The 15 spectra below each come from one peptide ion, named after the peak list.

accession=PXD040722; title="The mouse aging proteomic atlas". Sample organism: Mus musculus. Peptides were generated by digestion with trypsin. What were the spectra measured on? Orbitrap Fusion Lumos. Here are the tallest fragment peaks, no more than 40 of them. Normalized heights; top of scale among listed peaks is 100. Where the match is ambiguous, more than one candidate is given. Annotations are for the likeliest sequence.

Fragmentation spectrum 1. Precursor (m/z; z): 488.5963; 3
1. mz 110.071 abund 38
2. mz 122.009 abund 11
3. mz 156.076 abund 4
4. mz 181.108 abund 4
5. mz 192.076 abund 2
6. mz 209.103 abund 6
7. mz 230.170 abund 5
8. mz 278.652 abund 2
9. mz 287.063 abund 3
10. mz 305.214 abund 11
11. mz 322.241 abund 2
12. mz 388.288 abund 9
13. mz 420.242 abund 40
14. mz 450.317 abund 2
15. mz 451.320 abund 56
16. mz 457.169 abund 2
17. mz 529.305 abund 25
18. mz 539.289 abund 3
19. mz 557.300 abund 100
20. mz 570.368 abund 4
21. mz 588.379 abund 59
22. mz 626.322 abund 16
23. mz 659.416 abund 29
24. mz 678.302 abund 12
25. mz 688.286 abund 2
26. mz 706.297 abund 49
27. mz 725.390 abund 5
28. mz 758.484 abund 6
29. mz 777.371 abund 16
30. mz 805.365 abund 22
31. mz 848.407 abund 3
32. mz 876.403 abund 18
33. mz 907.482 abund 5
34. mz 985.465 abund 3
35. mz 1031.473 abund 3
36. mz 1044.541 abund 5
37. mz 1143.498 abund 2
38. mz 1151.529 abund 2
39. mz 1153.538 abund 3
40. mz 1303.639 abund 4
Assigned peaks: 451.32 = y1 +K[+304.2071] | 588.38 = y2 +H | 659.42 = y3 +A | 758.48 = y4 +V | 907.48 = y5 +C[+45.9877] | 1044.54 = y6 +H | 420.24 = b1 +[+304.2071]-D | 557.30 = b2 +H | 706.30 = b3 +C[+45.9877] | 805.37 = b4 +V | 876.40 = b5 +A | 570.37 = y2-H2O | 539.29 = b2-H2O | 688.29 = b3-H2O | 529.31 = a2 | 678.30 = a3 | 777.37 = a4 | 848.41 = a5 | 181.11 = AH-CO internal | 209.10 = AH internal | 287.06 = HC[+45.9877] internal | 457.17 = HC[+45.9877]VA internal | 110.07 = Imm-H | 305.21 = cleaved tag
Call: [+304.2071]-DHC[+45.9877]VAHK[+304.2071]
Confidence: very likely

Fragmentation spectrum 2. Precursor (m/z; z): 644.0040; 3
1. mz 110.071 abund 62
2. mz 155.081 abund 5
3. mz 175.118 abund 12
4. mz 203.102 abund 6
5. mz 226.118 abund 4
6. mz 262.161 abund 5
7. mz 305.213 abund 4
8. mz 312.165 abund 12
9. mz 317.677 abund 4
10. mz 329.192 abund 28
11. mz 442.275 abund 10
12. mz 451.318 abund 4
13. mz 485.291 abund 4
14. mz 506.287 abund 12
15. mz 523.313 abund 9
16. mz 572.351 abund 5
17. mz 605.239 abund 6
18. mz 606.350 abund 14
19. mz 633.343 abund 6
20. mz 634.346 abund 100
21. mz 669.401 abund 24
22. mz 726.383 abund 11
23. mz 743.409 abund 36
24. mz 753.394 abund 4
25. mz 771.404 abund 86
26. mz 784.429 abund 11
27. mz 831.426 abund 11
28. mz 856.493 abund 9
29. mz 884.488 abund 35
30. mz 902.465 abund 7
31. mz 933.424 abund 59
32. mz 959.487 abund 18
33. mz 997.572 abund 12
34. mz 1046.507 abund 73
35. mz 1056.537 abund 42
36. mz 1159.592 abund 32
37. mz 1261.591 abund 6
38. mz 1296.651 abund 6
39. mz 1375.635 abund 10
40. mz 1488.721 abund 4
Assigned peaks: 175.12 = y1 +R | 329.19 = y3 +PG | 442.28 = y4 +L | 669.40 = y6 +NL | 784.43 = y7 +D | 933.42 = y8 +C[+45.9877] | 1046.51 = y9 +I | 1159.59 = y10 +L | 1296.65 = y11 +H | 506.29 = b2 +[+304.2071]-SN | 634.35 = b3 +Q | 771.40 = b4 +H | 884.49 = b5 +L | 997.57 = b6 +I | 1261.59 = b8 +C[+45.9877]D | 1375.64 = b9 +N | 1488.72 = b10 +L | 312.17 = y3-NH3 | 753.39 = b4-H2O | 606.35 = a3 | 743.41 = a4 | 856.49 = a5 | 155.08 = PG internal | 110.07 = Imm-H | 305.21 = cleaved tag
Call: [+304.2071]-SNQHLIC[+45.9877]DNLLPGR
Confidence: very likely

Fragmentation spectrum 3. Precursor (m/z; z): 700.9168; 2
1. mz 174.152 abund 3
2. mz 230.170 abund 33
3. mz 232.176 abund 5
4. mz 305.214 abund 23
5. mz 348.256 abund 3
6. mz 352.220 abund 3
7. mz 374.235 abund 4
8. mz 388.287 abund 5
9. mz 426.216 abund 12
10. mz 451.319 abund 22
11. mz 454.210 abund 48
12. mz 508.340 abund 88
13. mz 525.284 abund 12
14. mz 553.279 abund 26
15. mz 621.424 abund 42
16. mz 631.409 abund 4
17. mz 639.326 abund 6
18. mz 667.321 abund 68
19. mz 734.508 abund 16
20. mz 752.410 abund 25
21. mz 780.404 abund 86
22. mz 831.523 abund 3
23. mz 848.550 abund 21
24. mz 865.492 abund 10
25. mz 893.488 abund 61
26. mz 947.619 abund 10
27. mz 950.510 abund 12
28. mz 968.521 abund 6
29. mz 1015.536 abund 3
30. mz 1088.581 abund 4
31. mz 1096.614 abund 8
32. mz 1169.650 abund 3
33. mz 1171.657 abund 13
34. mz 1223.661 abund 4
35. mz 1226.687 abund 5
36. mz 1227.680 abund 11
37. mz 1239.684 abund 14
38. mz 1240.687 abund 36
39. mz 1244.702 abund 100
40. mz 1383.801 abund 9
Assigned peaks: 451.32 = y1 +K[+304.2071] | 508.34 = y2 +G | 621.42 = y3 +I | 734.51 = y4 +L | 848.55 = y5 +N | 947.62 = y6 +V | 454.21 = b1 +[+304.2071]-C[+45.9877] | 553.28 = b2 +V | 667.32 = b3 +N | 780.40 = b4 +L | 893.49 = b5 +I | 950.51 = b6 +G | 831.52 = y5-NH3 | 426.22 = a1 | 525.28 = a2 | 639.33 = a3 | 752.41 = a4 | 865.49 = a5 | 305.21 = cleaved tag
Call: [+304.2071]-C[+45.9877]VNLIGK[+304.2071]
Confidence: very likely

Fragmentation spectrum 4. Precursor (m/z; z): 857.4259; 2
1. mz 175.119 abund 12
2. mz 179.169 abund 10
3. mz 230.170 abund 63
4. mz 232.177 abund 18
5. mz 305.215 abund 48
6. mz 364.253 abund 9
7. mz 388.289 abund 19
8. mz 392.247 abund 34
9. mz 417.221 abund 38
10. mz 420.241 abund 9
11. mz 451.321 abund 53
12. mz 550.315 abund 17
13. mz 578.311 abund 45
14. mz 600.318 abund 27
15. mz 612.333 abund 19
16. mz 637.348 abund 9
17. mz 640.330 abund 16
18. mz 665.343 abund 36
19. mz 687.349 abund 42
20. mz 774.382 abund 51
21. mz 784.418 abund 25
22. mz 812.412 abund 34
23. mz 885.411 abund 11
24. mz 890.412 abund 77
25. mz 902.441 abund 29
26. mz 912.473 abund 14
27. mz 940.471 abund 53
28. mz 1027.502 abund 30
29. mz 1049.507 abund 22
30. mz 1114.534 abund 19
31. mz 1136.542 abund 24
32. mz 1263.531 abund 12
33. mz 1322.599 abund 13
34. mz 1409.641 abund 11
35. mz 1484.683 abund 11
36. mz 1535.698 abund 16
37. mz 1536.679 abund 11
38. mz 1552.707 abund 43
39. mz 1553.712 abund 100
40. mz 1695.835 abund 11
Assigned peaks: 451.32 = y1 +K[+304.2071] | 600.32 = y2 +C[+45.9877] | 687.35 = y3 +S | 774.38 = y4 +S | 902.44 = y5 +Q | 1049.51 = y6 +F | 1136.54 = y7 +S | 1322.60 = y9 +GE | 392.25 = b1 +[+304.2071]-S | 578.31 = b3 +GE | 665.34 = b4 +S | 812.41 = b5 +F | 940.47 = b6 +Q | 1027.50 = b7 +S | 1114.53 = b8 +S | 1263.53 = b9 +C[+45.9877] | 885.41 = y5-NH3 | 364.25 = a1 | 550.32 = a3 | 637.35 = a4 | 784.42 = a5 | 912.47 = a6 | 305.22 = cleaved tag
Call: [+304.2071]-SGESFQSSC[+45.9877]K[+304.2071]
Confidence: very likely

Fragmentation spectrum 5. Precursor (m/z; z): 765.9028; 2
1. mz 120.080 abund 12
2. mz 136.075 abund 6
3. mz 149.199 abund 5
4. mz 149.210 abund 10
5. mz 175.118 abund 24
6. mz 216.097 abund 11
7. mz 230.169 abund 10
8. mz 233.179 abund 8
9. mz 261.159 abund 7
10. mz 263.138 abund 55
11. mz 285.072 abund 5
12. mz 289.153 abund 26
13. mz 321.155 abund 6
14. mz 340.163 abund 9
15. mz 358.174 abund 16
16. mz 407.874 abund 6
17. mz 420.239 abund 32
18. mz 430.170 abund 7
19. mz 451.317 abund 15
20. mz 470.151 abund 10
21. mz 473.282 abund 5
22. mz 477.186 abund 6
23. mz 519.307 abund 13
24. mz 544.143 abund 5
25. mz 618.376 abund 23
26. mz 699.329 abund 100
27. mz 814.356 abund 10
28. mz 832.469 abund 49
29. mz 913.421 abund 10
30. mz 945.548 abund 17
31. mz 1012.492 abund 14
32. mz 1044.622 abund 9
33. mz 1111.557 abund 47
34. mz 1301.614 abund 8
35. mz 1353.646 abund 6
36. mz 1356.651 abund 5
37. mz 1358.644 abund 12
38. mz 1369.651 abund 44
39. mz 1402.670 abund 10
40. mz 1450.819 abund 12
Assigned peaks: 175.12 = y1 +R | 699.33 = y5 | 814.36 = y6 +D | 913.42 = y7 +V | 1012.49 = y8 +V | 1111.56 = y9 +V | 420.24 = b1 +[+304.2071]-D | 519.31 = b2 +V | 618.38 = b3 +V | 832.47 = b5 +VD | 945.55 = b6 +L | 1044.62 = b7 +V | 321.16 = y2-NH3 | 470.15 = y3-NH3 | 136.08 = Imm-Y
Call: [+304.2071]-DVVVDLVC[+45.9877]YR
Confidence: very likely

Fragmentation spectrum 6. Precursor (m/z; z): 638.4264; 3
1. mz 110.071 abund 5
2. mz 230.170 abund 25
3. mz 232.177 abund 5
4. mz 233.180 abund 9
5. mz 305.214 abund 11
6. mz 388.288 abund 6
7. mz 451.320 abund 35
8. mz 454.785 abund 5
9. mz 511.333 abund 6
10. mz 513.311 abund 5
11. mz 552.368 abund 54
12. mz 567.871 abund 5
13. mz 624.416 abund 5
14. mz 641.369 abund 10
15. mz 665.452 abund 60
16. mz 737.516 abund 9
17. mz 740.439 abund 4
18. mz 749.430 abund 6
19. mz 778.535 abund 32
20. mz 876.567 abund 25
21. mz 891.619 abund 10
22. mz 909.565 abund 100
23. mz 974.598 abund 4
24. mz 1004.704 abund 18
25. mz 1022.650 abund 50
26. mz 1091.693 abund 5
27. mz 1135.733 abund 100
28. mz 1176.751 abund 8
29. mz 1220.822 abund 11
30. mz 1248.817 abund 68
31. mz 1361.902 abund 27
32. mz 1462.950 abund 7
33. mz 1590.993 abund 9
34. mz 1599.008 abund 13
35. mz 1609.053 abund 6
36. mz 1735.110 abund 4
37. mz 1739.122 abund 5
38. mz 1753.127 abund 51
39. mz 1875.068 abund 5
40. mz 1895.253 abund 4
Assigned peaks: 451.32 = y1 +K(tmtpro) | 552.37 = y2 +T | 665.45 = y3 +L | 778.54 = y4 +I | 891.62 = y5 +L | 1004.70 = y6 +L | 1176.75 = y8 +GD | 737.52 = b1 +(tmtpro)-K(tmtpro) | 909.57 = b3 +GD | 1022.65 = b4 +L | 1135.73 = b5 +L | 1248.82 = b6 +I | 1361.90 = b7 +L | 1462.95 = b8 +T | 1220.82 = a6 | 305.21 = cleaved tag
Call: (tmtpro)-K(tmtpro)GDLLILTK(tmtpro)
Confidence: near certain

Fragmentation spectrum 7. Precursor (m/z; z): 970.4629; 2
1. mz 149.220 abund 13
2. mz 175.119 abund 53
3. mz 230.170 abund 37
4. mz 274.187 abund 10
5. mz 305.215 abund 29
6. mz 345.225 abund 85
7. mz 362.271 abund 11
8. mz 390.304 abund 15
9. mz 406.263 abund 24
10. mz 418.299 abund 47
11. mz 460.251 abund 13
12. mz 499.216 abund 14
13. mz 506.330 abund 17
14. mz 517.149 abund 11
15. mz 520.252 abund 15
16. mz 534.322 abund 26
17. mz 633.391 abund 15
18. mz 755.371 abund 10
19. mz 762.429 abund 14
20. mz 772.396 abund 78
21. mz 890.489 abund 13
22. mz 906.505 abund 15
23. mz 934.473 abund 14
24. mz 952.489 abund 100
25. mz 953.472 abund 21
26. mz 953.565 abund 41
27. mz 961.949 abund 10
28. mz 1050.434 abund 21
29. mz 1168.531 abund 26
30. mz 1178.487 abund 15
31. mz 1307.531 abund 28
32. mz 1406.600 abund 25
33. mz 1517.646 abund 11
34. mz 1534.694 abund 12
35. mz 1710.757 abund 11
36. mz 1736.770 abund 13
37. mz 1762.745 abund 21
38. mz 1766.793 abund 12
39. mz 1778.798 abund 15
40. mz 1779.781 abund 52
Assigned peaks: 175.12 = y1 +R | 274.19 = y2 +V | 345.23 = y3 +A | 460.25 = y4 +D | 772.40 = y7 +PTN | 1050.43 = y9 +C[+45.9877]E | 1178.49 = y10 +Q | 1307.53 = y11 +E | 1406.60 = y12 +V | 406.26 = b1 +[+304.2071]-T | 534.32 = b2 +Q | 633.39 = b3 +V | 762.43 = b4 +E | 890.49 = b5 +Q | 1168.53 = b7 +C[+45.9877]E | 755.37 = y7-NH3 | 1517.65 = y13-NH3 | 506.33 = a2 | 961.95 = p-NH3^2+ | 499.22 = PTNDA internal | 305.22 = cleaved tag
Call: [+304.2071]-TQVEQC[+45.9877]EPTNDAVR
Confidence: very likely

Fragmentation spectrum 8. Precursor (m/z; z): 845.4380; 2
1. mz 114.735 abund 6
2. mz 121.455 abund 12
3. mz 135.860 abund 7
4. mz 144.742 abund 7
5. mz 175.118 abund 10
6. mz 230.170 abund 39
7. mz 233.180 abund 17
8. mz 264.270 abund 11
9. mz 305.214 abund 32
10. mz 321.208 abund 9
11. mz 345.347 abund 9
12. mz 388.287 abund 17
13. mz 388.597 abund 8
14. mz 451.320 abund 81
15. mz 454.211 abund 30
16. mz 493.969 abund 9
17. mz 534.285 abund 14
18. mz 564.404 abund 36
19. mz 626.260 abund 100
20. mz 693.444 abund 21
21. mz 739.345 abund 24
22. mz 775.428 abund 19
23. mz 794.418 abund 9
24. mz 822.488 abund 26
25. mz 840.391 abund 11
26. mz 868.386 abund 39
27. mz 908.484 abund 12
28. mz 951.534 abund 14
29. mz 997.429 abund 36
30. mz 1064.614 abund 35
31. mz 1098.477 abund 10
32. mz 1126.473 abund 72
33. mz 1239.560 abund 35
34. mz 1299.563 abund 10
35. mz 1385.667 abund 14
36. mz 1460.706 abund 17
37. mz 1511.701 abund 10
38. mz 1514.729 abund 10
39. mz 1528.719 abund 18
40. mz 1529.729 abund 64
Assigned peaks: 451.32 = y1 +K[+304.2071] | 564.40 = y2 +L | 693.44 = y3 +E | 822.49 = y4 +E | 951.53 = y5 +E | 1064.61 = y6 +L | 454.21 = b1 +[+304.2071]-C[+45.9877] | 626.26 = b3 +GD | 739.35 = b4 +L | 868.39 = b5 +E | 997.43 = b6 +E | 1126.47 = b7 +E | 1239.56 = b8 +L | 840.39 = a5 | 1098.48 = a7 | 305.21 = cleaved tag
Call: [+304.2071]-C[+45.9877]GDLEEELK[+304.2071]
Confidence: very likely

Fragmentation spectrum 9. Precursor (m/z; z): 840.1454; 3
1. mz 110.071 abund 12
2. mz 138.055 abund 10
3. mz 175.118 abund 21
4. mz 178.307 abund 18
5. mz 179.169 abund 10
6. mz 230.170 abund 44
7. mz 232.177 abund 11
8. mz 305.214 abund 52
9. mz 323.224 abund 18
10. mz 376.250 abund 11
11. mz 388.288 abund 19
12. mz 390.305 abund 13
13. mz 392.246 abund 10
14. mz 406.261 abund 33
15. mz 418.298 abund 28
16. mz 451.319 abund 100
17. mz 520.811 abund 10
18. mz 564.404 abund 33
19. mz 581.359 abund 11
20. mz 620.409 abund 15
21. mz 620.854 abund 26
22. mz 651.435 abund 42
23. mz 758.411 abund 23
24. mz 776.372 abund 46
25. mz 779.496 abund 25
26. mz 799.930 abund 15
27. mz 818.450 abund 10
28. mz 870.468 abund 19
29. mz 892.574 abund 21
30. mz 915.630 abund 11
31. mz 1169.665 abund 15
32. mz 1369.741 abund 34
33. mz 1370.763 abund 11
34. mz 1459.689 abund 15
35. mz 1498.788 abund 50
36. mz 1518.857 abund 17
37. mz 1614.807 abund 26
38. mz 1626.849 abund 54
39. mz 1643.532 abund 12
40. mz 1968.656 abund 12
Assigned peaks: 451.32 = y1 +K(tmtpro) | 564.40 = y2 +L | 651.44 = y3 +S | 779.50 = y4 +Q | 892.57 = y5 +L | 520.81 = b4^2+ | 1169.67 = b5 +E | 620.85 = b6^2+ +A | 1369.74 = b7 +E | 1498.79 = b8 +E | 1626.85 = b9 +Q | 870.47 = b10^2+ +L | 305.21 = cleaved tag
Call: (tmtpro)-K(tmtpro)SSEEAEEQLQSLK(tmtpro)
Confidence: near certain

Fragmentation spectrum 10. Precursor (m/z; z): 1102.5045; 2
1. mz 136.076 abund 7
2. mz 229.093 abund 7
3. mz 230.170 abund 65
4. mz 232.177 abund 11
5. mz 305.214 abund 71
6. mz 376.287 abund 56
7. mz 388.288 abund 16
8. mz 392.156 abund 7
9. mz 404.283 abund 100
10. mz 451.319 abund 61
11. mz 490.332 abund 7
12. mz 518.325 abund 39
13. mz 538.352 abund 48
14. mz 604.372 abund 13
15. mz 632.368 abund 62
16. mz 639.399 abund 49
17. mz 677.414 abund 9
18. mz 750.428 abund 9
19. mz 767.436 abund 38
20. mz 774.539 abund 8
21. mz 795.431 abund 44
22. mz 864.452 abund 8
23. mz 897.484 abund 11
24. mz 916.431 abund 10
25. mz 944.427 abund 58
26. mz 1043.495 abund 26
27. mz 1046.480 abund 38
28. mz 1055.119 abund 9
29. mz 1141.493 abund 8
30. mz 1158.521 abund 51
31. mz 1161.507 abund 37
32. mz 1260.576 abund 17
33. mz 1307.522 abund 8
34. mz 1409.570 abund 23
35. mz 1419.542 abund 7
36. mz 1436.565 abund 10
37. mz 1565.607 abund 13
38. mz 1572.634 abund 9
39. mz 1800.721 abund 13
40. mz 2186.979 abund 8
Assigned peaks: 451.32 = y1 +K[+304.2071] | 538.35 = y2 +S | 639.40 = y3 +T | 897.48 = y5 +EE | 1046.48 = y6 +C[+45.9877] | 1161.51 = y7 +D | 1260.58 = y8 +V | 1409.57 = y9 +C[+45.9877] | 1572.63 = y10 +Y | 1800.72 = y12 +NN | 404.28 = b1 +[+304.2071]-V | 518.33 = b2 +N | 632.37 = b3 +N | 795.43 = b4 +Y | 944.43 = b5 +C[+45.9877] | 1043.50 = b6 +V | 1158.52 = b7 +D | 1307.52 = b8 +C[+45.9877] | 1436.57 = b9 +E | 1565.61 = b10 +E | 750.43 = y4-H2O | 1141.49 = b7-NH3 | 1419.54 = b9-NH3 | 376.29 = a1 | 490.33 = a2 | 604.37 = a3 | 767.44 = a4 | 916.43 = a5 | 229.09 = NN internal | 392.16 = NNY internal | 136.08 = Imm-Y | 305.21 = cleaved tag
Call: [+304.2071]-VNNYC[+45.9877]VDC[+45.9877]EETSK[+304.2071]
Confidence: very likely

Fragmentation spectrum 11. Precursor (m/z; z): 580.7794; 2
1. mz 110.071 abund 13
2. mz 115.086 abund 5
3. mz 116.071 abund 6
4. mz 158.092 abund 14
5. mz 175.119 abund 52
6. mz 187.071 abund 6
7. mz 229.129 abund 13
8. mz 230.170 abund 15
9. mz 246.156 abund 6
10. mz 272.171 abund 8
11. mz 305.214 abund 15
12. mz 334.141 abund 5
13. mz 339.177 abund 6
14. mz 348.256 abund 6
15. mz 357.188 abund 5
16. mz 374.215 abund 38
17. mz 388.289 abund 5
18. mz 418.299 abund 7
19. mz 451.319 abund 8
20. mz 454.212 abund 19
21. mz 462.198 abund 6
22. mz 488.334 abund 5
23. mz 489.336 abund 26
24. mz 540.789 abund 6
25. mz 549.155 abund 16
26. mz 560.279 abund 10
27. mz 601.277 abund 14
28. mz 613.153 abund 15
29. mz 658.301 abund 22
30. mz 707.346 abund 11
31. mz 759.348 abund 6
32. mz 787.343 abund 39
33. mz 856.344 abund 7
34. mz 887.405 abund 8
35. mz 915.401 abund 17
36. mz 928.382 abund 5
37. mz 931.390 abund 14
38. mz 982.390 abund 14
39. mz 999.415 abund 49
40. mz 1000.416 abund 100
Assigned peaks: 175.12 = y1 +R | 246.16 = y2 +A | 374.22 = y3 +Q | 560.28 = y5 +GE | 707.35 = y6 +F | 454.21 = b1 +[+304.2071]-C[+45.9877] | 601.28 = b2 +F | 658.30 = b3 +G | 787.34 = b4 +E | 915.40 = b5 +Q | 158.09 = y1-NH3 | 229.13 = y2-NH3 | 357.19 = y3-NH3 | 759.35 = a4 | 887.41 = a5 | 187.07 = GE internal | 334.14 = FGE internal | 462.20 = FGEQ internal | 305.21 = cleaved tag
Call: [+304.2071]-C[+45.9877]FGEQAR
Confidence: very likely

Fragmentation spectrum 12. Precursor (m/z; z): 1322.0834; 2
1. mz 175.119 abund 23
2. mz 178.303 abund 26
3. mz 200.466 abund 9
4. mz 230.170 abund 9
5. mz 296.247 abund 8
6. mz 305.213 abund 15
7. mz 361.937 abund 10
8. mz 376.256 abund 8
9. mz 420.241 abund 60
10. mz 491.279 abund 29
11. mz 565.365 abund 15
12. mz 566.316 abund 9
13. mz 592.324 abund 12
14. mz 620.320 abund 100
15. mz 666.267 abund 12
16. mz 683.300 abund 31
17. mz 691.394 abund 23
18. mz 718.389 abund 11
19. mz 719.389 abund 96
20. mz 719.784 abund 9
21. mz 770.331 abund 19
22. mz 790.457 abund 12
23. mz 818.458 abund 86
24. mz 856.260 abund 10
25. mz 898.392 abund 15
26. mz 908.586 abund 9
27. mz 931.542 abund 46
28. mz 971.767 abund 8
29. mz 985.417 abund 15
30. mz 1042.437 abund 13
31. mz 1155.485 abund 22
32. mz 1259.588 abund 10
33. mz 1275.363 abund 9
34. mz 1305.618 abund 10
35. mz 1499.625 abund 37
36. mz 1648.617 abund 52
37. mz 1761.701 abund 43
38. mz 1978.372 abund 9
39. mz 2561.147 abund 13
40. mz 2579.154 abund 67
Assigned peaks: 175.12 = y1 +R | 683.30 = y5 | 770.33 = y6 +S | 898.39 = y7 +Q | 985.42 = y8 +S | 420.24 = b1 +[+304.2071]-D | 491.28 = b2 +A | 620.32 = b3 +E | 719.39 = b4 +V | 818.46 = b5 +V | 931.54 = b6 +L | 666.27 = y5-NH3 | 1155.49 = y10-CH4SO | 1499.63 = y14-CH4SO | 1648.62 = y15-CH4SO | 1761.70 = y16-CH4SO | 592.32 = a3 | 691.39 = a4 | 790.46 = a5 | 305.21 = cleaved tag
Call: [+304.2071]-DAEVVLC[+45.9877]GGTESM[+15.9949]SQSPYC[+45.9877]VR
Confidence: very likely

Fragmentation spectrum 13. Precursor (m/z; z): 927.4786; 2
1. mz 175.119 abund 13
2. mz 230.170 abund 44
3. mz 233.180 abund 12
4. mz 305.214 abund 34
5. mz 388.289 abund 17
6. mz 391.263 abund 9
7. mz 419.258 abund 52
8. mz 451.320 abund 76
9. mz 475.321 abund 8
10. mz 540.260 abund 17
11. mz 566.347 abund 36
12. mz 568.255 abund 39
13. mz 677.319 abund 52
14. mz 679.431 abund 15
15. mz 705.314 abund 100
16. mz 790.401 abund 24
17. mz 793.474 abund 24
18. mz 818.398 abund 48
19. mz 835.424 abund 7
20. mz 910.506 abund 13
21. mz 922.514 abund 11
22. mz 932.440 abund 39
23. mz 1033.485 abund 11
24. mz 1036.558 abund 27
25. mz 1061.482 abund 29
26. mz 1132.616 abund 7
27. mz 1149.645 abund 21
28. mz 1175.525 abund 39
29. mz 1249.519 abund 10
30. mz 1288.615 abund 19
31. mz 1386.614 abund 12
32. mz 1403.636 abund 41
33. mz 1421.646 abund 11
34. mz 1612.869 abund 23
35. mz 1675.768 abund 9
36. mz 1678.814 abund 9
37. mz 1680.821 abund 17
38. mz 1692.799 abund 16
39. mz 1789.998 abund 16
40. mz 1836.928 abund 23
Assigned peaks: 451.32 = y1 +K[+304.2071] | 566.35 = y2 +D | 679.43 = y3 +I | 793.47 = y4 +N | 922.51 = y5 +E | 1036.56 = y6 +N | 1149.65 = y7 +L | 419.26 = b1 +[+304.2071]-N | 568.26 = b2 +C[+45.9877] | 705.31 = b3 +H | 818.40 = b4 +L | 932.44 = b5 +N | 1061.48 = b6 +E | 1175.53 = b7 +N | 1288.62 = b8 +I | 1403.64 = b9 +D | 1132.62 = y7-NH3 | 1386.61 = b9-NH3 | 391.26 = a1 | 540.26 = a2 | 677.32 = a3 | 790.40 = a4 | 1033.49 = a6 | 305.21 = cleaved tag
Call: [+304.2071]-NC[+45.9877]HLNENIDK[+304.2071]
Confidence: very likely

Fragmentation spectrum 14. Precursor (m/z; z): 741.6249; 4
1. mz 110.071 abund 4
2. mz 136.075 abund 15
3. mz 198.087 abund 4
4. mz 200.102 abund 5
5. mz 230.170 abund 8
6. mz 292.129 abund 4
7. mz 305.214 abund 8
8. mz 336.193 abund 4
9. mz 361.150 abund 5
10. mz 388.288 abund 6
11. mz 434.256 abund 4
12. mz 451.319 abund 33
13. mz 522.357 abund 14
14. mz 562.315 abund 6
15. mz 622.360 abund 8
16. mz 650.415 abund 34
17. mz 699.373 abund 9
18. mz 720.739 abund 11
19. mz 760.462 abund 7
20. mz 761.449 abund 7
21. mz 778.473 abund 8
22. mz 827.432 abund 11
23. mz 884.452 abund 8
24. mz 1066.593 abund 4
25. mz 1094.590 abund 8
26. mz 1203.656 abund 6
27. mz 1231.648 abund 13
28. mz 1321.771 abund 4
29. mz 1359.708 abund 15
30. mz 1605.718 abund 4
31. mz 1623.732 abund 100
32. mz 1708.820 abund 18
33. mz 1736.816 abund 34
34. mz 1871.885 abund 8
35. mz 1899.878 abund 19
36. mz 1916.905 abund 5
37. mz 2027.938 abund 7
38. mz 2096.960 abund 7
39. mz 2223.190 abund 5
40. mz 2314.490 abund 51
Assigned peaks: 451.32 = y1 +K[+304.2071] | 522.36 = y2 +A | 650.42 = y4 +AG | 778.47 = y5 +Q | 434.26 = b1 +[+304.2071]-E | 562.32 = b3 +AG | 699.37 = b4 +H | 827.43 = b5 +Q | 884.45 = b6 +G | 1094.59 = b8 +PL | 1231.65 = b9 +H | 1359.71 = b10 +Q | 1623.73 = b12 +C[+45.9877]D | 1736.82 = b13 +I | 1899.88 = b14 +Y | 2027.94 = b15 +Q | 761.45 = y5-NH3 | 1605.72 = b12-H2O | 2096.96 = b16-H2O | 1066.59 = a8 | 1203.66 = a9 | 1708.82 = a13 | 1871.89 = a14 | 200.10 = AQ internal | 292.13 = YQ internal | 110.07 = Imm-H | 136.08 = Imm-Y | 305.21 = cleaved tag
Call: [+304.2071]-EAGHQGPLHQC[+45.9877]DIYQSAQAGAK[+304.2071]
Confidence: very likely

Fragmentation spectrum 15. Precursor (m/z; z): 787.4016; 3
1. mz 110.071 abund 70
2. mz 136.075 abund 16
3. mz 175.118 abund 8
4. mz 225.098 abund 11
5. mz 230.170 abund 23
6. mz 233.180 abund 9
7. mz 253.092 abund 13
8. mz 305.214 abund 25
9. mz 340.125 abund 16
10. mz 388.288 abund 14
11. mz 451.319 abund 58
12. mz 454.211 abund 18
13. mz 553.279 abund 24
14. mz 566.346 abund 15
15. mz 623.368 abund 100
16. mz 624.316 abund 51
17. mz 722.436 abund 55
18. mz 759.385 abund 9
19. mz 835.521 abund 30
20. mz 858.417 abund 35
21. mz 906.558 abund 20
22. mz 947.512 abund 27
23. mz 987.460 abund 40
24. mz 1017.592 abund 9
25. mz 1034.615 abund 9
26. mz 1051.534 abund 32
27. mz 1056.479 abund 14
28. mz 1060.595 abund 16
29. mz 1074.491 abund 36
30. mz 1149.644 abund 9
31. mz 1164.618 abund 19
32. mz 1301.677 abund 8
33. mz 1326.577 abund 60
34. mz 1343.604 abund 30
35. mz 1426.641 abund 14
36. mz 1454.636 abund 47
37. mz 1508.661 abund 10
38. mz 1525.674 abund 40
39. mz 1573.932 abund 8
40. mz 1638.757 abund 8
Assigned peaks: 451.32 = y1 +K[+304.2071] | 566.35 = y2 +D | 623.37 = y3 +G | 722.44 = y4 +V | 835.52 = y5 +L | 906.56 = y6 +A | 1034.62 = y7 +Q | 1149.64 = y8 +D | 454.21 = b1 +[+304.2071]-C[+45.9877] | 553.28 = b2 +V | 624.32 = b3 +A | 858.42 = b5 +YA | 987.46 = b6 +E | 1074.49 = b7 +S | 1326.58 = b9 +HD | 1454.64 = b10 +Q | 1525.67 = b11 +A | 1638.76 = b12 +L | 1017.59 = y7-NH3 | 1056.48 = b7-H2O | 1426.64 = a10 | 225.10 = SH internal | 253.09 = HD internal | 340.13 = SHD internal | 110.07 = Imm-H | 136.08 = Imm-Y | 305.21 = cleaved tag
Call: [+304.2071]-C[+45.9877]VAYAESHDQALVGDK[+304.2071]
Confidence: very likely